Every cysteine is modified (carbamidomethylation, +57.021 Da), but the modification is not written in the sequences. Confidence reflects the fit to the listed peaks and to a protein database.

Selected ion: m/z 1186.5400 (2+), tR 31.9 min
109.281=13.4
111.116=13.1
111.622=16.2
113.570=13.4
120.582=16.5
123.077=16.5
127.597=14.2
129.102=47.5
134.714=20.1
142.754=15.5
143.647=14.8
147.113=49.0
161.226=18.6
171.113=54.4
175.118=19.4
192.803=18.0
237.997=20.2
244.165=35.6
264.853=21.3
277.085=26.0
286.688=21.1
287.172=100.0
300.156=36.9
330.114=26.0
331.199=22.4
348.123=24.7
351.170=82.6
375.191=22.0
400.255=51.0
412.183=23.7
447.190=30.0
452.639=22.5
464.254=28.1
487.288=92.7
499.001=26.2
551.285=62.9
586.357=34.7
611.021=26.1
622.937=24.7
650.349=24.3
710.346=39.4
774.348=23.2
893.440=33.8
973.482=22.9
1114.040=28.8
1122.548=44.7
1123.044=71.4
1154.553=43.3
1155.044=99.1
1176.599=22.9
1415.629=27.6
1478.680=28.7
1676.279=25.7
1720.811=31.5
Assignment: AVEM(ox)AANAKDDAFENEVSIGM(ox)K, 0.90
Modified residues: oxidation on M4 and oxidation on M21; Calculated mass: 2371.0672 Da; Precursor mass error: -0.7 ppm; Intensity explained: 47%; Bond coverage: 10 of 21; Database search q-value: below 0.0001; Observed mass: 2371.065 Da
Matched peaks: 129.102 (y1-H2O), 147.113 (y1), 171.113 (b2), 287.172 (y3-CH4SO), 300.156 (b3), 330.114 (internal-EM(ox)A-H2O), 348.123 (internal-EM(ox)A), 351.170 (y3), 400.255 (y4-CH4SO), 447.190 (b4), 464.254 (y4), 487.288 (y5-CH4SO), 551.285 (y5), 586.357 (y6-CH4SO), 650.349 (y6), 710.346 (b8-CH4SO), 774.348 (b8), 893.440 (y8)

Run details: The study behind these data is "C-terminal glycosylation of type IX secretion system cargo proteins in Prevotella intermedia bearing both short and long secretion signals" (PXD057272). Biological source: Prevotella intermedia ATCC 25611 = DSM 20706. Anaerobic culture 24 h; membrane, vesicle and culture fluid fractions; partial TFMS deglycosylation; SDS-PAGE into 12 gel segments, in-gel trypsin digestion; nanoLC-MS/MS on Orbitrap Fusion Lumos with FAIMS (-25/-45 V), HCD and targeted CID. Experimental condition: strain: ATCC 25611; medium: brain-heart infusion and tryptic soy broth with hemin, vitamin K and cysteine; time: 24 h growth. The proteins underwent trypsin digestion. Note that the instrument was Orbitrap Fusion Lumos.